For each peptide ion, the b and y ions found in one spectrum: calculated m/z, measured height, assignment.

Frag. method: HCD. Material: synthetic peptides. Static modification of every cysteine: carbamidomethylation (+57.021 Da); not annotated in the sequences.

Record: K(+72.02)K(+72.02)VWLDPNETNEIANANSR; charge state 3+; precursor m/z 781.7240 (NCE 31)
<peaks>
175.119 : 22 y(1)
201.123 : 9 b(2) 2+
262.151 : 14 y(2)
343.697 : 2 b(4) 2+
373.201 : 1 y(7) 2+
376.194 : 14 y(3)
401.239 : 53 b(2)
447.231 : 20 y(4)
457.753 : 7 b(6) 2+
494.744 : 1 y(9) 2+
500.308 : 58 b(3)
506.279 : 8 b(7) 2+
561.274 : 26 y(5)
563.301 : 4 b(8) 2+
627.822 : 5 b(9) 2+
632.311 : 100 y(6)
686.387 : 16 b(4)
715.337 : 11 y(13) 2+
735.367 : 1 b(11) 2+
745.395 : 60 y(7)
772.850 : 12 y(14) 2+
799.471 : 24 b(5)
799.888 : 21 b(12) 2+
856.430 : 8 b(13) 2+
874.438 : 40 y(8)
914.498 : 43 b(6)
922.432 : 1 y(16) 2+
971.966 : 2 y(17) 2+
984.489 : 1 b(16) 2+
988.481 : 31 y(9)
1011.551 : 1 b(7)
1041.510 : 2 b(17) 2+
1089.528 : 22 y(10)
1125.594 : 1 b(8)
1218.571 : 5 y(11)
1254.636 : 3 b(9)
1332.614 : 4 y(12)
1355.684 : 1 b(10)
1469.727 : 1 b(11)
1544.694 : 1 y(14)
1711.854 : 1 b(13)
</peaks>

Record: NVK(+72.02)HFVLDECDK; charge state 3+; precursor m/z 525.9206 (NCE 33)
<peaks>
147.113 : 49 y(1)
214.119 : 10 b(2)
262.140 : 21 y(2)
276.150 : 100 b(4) 2+
414.235 : 8 b(3)
513.274 : 6 b(8) 2+
551.294 : 14 b(4)
698.362 : 22 b(5)
715.324 : 21 b(11) 2+
797.430 : 13 b(6)
</peaks>

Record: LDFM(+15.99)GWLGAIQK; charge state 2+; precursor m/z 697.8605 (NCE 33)
<peaks>
147.113 : 44 y(1)
229.118 : 44 b(2)
275.171 : 29 y(2)
376.187 : 27 b(3)
388.255 : 25 y(3)
459.293 : 13 y(4)
516.314 : 77 y(5)
629.398 : 61 y(6)
815.477 : 19 y(7)
872.499 : 100 y(8)
1019.534 : 14 y(9)
1248.608 : 15 b(11)
</peaks>

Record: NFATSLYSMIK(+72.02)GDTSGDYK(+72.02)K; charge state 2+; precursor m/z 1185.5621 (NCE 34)
<peaks>
147.113 : 35 y(1)
262.119 : 100 b(2)
333.156 : 71 b(3)
347.229 : 52 y(2)
510.292 : 45 y(3)
682.341 : 28 y(5)
769.373 : 32 y(6)
870.420 : 42 y(7)
985.447 : 30 y(8)
1042.469 : 85 y(9)
1242.585 : 96 y(10)
1355.669 : 45 y(11)
1573.741 : 31 y(13)
</peaks>

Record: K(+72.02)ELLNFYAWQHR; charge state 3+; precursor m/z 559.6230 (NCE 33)
<peaks>
156.593 : 1 y(2) 2+
175.119 : 34 y(1)
312.178 : 16 y(2)
313.662 : 6 y(4) 2+
330.166 : 25 b(2)
349.180 : 7 y(5) 2+
409.226 : 5 b(6) 2+
430.712 : 6 y(6) 2+
440.236 : 27 y(3)
443.250 : 29 b(3)
504.246 : 3 y(7) 2+
556.334 : 8 b(4)
561.267 : 5 y(8) 2+
617.809 : 3 y(9) 2+
626.316 : 62 y(4)
670.377 : 18 b(5)
697.353 : 100 y(5)
817.445 : 17 b(6)
860.416 : 37 y(6)
1007.485 : 14 y(7)
1121.528 : 13 y(8)
1234.612 : 2 y(9)
</peaks>

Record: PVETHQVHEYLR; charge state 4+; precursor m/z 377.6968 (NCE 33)
<peaks>
175.119 : 100 y(1)
197.128 : 9 b(2)
288.203 : 26 y(2)
359.188 : 13 y(5) 2+
451.266 : 34 y(3)
541.281 : 11 y(8) 2+
580.309 : 42 y(4)
717.368 : 28 y(5)
816.436 : 18 y(6)
944.495 : 12 y(7)
</peaks>

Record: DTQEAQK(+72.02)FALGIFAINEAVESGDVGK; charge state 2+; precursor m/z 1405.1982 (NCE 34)
<peaks>
147.113 : 8 y(1)
204.134 : 52 y(2)
217.082 : 12 b(2)
303.203 : 53 y(3)
345.140 : 18 b(3)
418.230 : 18 y(4)
474.183 : 57 b(4)
475.251 : 33 y(5)
545.220 : 65 b(5)
562.283 : 100 y(6)
673.279 : 14 b(6)
691.326 : 92 y(7)
790.394 : 58 y(8)
861.431 : 57 y(9)
873.395 : 58 b(7)
990.474 : 34 y(10)
1020.463 : 22 b(8)
1091.500 : 21 b(9)
1104.517 : 70 y(11)
1204.584 : 5 b(10)
1217.601 : 34 y(12)
1261.606 : 8 b(11)
1288.638 : 38 y(13)
1435.706 : 51 y(14)
1548.790 : 10 y(15)
1605.812 : 50 y(16)
1718.896 : 14 y(17)
1789.933 : 13 y(18)
1937.001 : 11 y(19)
</peaks>

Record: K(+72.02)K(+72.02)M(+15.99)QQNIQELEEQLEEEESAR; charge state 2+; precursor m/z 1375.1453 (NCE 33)
<peaks>
175.119 : 73 y(1)
246.156 : 15 y(2)
333.188 : 35 y(3)
401.239 : 100 b(2)
462.231 : 32 y(4)
548.275 : 27 b(3)
591.273 : 34 y(5)
676.333 : 14 b(4)
720.316 : 28 y(6)
849.358 : 45 y(7)
962.443 : 32 y(8)
1090.501 : 19 y(9)
1219.544 : 21 y(10)
1461.670 : 19 y(12)
1718.771 : 15 y(14)
</peaks>

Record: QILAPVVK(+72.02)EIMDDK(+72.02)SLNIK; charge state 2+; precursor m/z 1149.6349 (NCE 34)
<peaks>
147.113 : 20 y(1)
242.150 : 100 b(2)
260.197 : 9 y(2)
355.234 : 74 b(3)
374.240 : 27 y(3)
426.271 : 29 b(4)
487.324 : 15 y(4)
574.356 : 26 y(5)
622.392 : 4 b(6)
689.350 : 19 y(11) 2+
721.461 : 6 b(7)
774.472 : 39 y(6)
889.499 : 33 y(7)
937.003 : 5 y(15) 2+
1004.526 : 25 y(8)
1050.619 : 5 b(9)
1135.566 : 54 y(9)
1248.650 : 40 y(10)
1377.693 : 46 y(11)
1577.809 : 37 y(12)
1676.878 : 26 y(13)
1872.999 : 50 y(15)
1944.036 : 11 y(16)
</peaks>

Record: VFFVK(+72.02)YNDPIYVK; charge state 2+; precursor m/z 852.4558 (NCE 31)
<peaks>
147.113 : 37 y(1)
246.181 : 20 y(2)
247.144 : 100 b(2)
394.213 : 67 b(3)
409.245 : 28 y(3)
493.281 : 15 b(4)
522.329 : 1 y(4)
606.319 : 4 y(9) 2+
619.381 : 94 y(5)
655.853 : 3 y(10) 2+
734.408 : 17 y(6)
779.403 : 4 b(12) 2+
848.451 : 33 y(7)
856.460 : 2 b(6)
1011.515 : 55 y(8)
1085.530 : 5 b(8)
1211.631 : 44 y(9)
1295.667 : 1 b(10)
1310.699 : 21 y(10)
1457.767 : 5 y(11)
</peaks>

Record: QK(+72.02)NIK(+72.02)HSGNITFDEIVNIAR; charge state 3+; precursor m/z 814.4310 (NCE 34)
<peaks>
175.119 : 32 y(1)
246.156 : 11 y(2)
329.182 : 20 b(2)
359.240 : 7 y(3)
443.225 : 3 b(3)
447.246 : 4 b(6) 2+
473.283 : 33 y(4)
519.272 : 4 b(8) 2+
556.309 : 2 b(4)
572.352 : 67 y(5)
576.294 : 21 b(9) 2+
632.836 : 4 b(10) 2+
683.360 : 4 b(11) 2+
685.436 : 41 y(6)
814.478 : 55 y(7)
843.434 : 7 y(15) 2+
893.484 : 3 b(6)
929.505 : 93 y(8)
943.492 : 4 y(16) 2+
1000.034 : 3 y(17) 2+
1037.537 : 5 b(8)
1057.055 : 5 y(18) 2+
1076.573 : 100 y(9)
1151.580 : 9 b(9)
1177.621 : 93 y(10)
1264.664 : 4 b(10)
1290.705 : 9 y(11)
1404.748 : 6 y(12)
1461.770 : 14 y(13)
1548.802 : 17 y(14)
1685.861 : 3 y(15)
</peaks>